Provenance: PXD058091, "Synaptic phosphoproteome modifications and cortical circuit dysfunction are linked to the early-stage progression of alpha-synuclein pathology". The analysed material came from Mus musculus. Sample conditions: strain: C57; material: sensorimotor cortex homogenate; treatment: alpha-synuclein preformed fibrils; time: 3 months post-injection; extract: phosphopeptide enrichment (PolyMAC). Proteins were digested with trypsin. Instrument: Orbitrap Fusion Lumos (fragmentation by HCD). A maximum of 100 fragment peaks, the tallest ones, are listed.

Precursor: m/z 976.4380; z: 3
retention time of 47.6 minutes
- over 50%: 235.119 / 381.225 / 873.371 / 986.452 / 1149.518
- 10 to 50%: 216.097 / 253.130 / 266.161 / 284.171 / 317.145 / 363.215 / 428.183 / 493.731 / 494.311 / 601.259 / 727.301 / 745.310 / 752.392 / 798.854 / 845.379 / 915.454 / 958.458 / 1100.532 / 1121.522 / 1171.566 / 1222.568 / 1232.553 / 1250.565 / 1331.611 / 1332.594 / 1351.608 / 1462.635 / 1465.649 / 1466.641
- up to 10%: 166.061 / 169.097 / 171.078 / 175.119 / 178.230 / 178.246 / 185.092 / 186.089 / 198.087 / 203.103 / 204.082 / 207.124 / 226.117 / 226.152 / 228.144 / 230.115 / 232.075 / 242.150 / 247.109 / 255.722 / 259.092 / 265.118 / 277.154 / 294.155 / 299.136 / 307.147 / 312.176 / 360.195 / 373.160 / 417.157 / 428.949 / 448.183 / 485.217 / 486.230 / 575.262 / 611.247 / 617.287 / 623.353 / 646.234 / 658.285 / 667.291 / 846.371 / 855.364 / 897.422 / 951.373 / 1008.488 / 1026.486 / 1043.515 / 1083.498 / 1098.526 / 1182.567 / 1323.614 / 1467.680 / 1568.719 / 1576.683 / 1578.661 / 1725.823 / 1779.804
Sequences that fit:
1. AREEN(deam)GSQLYTTNMC(cam)AGQYEELPHK - 99%
PTMs: deamidation on N5 and carbamidomethylation on C15 | Formula: C122H187N35O45S2 | Calculated monoisotopic mass: 2926.2862 Da | Precursor error: +2.0 ppm | Explained intensity: 86% | From protein: Metabotropic glycine receptor (Gpr158, Q8C419) | Location: 1093-1117 | Protein's organism: Mus musculus | Order taken from the database: A1-R2, H24-K25
Assigned peaks: 185.09 is internal-TT-H2O; 186.09 is internal-GQ; 198.09 is internal-SQ-H2O; 203.10 is internal-TT; 204.08 is internal-C(cam)A-CO; 207.12 is internal-PH-CO; 216.10 is internal-SQ; 228.14 is b2; 232.08 is internal-C(cam)A; 235.12 is internal-PH; 242.15 is internal-QL; 247.11 is internal-YT-H2O; 259.09 is internal-EE; 265.12 is internal-YT; 266.16 is y2-H2O; 277.15 is internal-LY; 284.17 is y2; 299.14 is internal-TTN-H2O; 312.18 is y5²⁺; 317.15 is internal-TTN; 363.22 is y3-H2O; 373.16 is b7²⁺; 381.23 is y3; 417.16 is internal-C(cam)AGQ; 428.18 is b8-H2O²⁺; 448.18 is internal-TTNM; 485.22 is b9-NH3²⁺; 486.23 is b4; 493.73 is b9²⁺; 494.31 is y4; 575.26 is b10²⁺; 601.26 is b5; 623.35 is y5; 658.29 is b6; 727.30 is b7-H2O; 745.31 is b7; 752.39 is y6; 798.85 is b14²⁺; 845.38 is a8; 855.36 is b8-H2O; 873.37 is b8; 915.45 is y7; 958.46 is a9; 986.45 is b9; 1026.49 is y8-NH3; 1043.52 is y8; 1083.50 is y9-NH3; 1100.53 is y9; 1121.52 is a10; 1149.52 is b10; 1171.57 is y10; 1222.57 is a11; 1232.55 is b11-H2O; 1250.57 is b11; 1323.61 is a12; 1331.61 is y11; 1351.61 is b12; 1462.64 is y12; 1465.65 is b13; 1466.64 is b13 isotope; 1576.68 is y13; 1578.66 is b14-H2O